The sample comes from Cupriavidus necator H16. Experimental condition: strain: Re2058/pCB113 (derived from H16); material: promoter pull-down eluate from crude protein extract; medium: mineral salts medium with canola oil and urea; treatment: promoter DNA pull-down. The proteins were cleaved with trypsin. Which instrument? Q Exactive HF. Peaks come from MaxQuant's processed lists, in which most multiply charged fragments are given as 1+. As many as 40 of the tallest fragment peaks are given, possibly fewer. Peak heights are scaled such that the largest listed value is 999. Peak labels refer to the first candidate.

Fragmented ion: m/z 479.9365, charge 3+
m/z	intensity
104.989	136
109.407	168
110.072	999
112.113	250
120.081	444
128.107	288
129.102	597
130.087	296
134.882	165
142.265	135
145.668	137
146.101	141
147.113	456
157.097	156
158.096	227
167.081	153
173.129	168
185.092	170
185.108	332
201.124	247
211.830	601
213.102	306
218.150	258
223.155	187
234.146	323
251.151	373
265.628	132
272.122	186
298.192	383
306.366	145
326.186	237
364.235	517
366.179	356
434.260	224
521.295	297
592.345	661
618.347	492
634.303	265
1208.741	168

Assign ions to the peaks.
imm H 110.072
y1-H2O 129.102
y1-NH3 130.087
y1 147.113
y2 234.146
internal PSS 272.122
b3 364.235
internal HID 366.179
y4 434.260
y5 521.295
b5 592.345
y6 618.347

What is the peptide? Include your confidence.
- IIHIDIDPSSISK, probability 98%

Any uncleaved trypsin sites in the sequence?
No site was missed.

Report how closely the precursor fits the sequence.
Theory gives m/z 479.9364; the error is then +0.1 ppm.

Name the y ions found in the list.
y1, y2, y4, y5 and y6.

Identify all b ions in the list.
b3 and b5.